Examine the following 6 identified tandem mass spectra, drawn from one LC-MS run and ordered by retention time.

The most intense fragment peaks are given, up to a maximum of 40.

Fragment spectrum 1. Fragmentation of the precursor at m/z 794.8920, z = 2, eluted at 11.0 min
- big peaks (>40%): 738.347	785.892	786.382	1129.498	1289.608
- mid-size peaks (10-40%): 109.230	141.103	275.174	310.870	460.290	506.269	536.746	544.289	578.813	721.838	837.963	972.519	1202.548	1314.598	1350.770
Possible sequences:
1. IWSDDGRPSDGKGAK - 90%
Calculated mass: 1587.7641 Da | Backbone bonds with an ion: 6 of 14 | Order not shown by the fragments: S3-D5, G6-D10, G11-K12, G13-A14
Annotation: y3 275.174, y5 460.290, b14²⁺ 721.838, y14²⁺ 738.347, precursor-H2O²⁺ 785.892, precursor-NH3²⁺ 786.382, y10 972.519, b10 1129.498, y13 1289.608, b12 1314.598

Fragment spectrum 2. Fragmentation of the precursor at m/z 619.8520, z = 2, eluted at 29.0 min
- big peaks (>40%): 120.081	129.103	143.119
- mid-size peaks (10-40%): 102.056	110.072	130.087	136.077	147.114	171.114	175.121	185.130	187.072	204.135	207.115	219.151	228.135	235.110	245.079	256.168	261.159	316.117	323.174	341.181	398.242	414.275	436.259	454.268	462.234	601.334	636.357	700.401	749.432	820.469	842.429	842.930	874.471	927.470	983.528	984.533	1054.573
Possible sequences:
1. LAAYALYVQAR - 99%
Calculated mass: 1237.6819 Da | Backbone bonds with an ion: 6 of 10 | Order not shown by the fragments: L1-A2, Y7-A10
Annotation: Imm-Y 136.077, y1 175.121, b2 185.130, b3 256.168, y5 636.357, y6 749.432, y7 820.469, y8 983.528, y8 iso1 984.533, y9 1054.573

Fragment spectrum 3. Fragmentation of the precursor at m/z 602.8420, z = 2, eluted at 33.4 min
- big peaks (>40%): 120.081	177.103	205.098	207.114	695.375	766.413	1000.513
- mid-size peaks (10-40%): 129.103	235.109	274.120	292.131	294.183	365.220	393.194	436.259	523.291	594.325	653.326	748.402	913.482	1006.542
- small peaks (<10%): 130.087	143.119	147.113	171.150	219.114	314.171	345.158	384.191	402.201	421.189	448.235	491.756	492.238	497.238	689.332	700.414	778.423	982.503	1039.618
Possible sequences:
1. VVDLSFAGGLAR - 90%
Calculated mass: 1203.6612 Da | Backbone bonds with an ion: 3 of 11 | Order not shown by the fragments: S5-R12
Annotation: Imm-F 120.081, a2 171.150, b3 314.171, precursor-NH3²⁺ 594.325, y8 778.423, y10 1006.542
Likely interfering peptide: GFSFATASAAFK/2 at m/z 602.81, with y1 147.113, b2 205.098, b3 292.131, y2 294.183, y3 365.220, y4 436.259, y5 523.291, y7 695.375, y8 766.413, y9 913.482, y10 1000.513

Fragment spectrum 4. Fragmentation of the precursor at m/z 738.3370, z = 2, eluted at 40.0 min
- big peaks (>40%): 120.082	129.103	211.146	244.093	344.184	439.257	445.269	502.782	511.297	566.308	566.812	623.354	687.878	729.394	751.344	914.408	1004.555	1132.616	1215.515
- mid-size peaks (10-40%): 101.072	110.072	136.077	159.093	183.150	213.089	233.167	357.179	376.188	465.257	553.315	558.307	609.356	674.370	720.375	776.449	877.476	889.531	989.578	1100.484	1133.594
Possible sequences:
1. IFDWYAEDFGGR - 90%
Calculated mass: 1474.6517 Da | Backbone bonds with an ion: 4 of 11 | Order not shown by the fragments: I1-F2, A6-R12
Annotation: Imm-F 120.082, Imm-Y 136.077, Imm-W 159.093, a2 233.167, b3 376.188, y7 751.344, y8 914.408, y9 1100.484, y10 1215.515

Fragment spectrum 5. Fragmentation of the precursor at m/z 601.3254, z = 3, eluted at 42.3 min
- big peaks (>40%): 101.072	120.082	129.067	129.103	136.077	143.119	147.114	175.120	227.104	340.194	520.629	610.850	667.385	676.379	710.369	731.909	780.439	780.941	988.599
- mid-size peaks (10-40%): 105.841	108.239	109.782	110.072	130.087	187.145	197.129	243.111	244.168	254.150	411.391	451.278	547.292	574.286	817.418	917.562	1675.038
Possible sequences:
1. GANPELTMALKIEGMVK - 99%
Calculated mass: 1800.9478 Da | Backbone bonds with an ion: 9 of 16 | Order not shown by the fragments: G1-A2, T7-M8, L10-K11, I12-V16
Annotation: a2 101.072, b2 129.067, y1-H2O 129.103, y1-NH3 130.087, y1 147.114, b3 243.111, y14³⁺ 520.629, y11²⁺ 610.850, y12²⁺ 667.385, y6 676.379, y13²⁺ 731.909, y14²⁺ 780.439, y14²⁺ iso1 780.941, y8 917.562, y9 988.599

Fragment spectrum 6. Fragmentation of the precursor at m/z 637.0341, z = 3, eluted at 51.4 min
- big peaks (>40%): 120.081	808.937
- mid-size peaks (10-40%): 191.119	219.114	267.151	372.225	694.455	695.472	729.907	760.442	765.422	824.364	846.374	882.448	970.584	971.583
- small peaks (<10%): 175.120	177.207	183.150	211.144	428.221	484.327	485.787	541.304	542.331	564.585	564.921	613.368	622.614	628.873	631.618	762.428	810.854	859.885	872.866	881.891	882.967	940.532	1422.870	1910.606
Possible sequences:
1. ADLQLLADVPLFAGLPQK - 90%
Calculated mass: 1908.0720 Da | Backbone bonds with an ion: 7 of 17 | Order not shown by the fragments: A1-Q4, L6-V9, P10-L11, G14-L15, P16-K18
Annotation: Imm-F 120.081, y3 372.225, b4 428.221, y9²⁺ 485.787, b5 541.304, y5 542.331, y6 613.368, y7 760.442, y9 970.584

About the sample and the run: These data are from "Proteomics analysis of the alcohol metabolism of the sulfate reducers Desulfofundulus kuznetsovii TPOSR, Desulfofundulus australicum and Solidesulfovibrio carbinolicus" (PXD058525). Experimental condition: material: cells; genotype: wild type; treatment: electron donor: methanol; dose: 20 mM; medium: sulfate basal medium with cobalt and vitamin B12; time: mid-exponential phase. The proteins had been digested by trypsin. The instrument in this experiment was Orbitrap Exploris 480; ions were fragmented by HCD.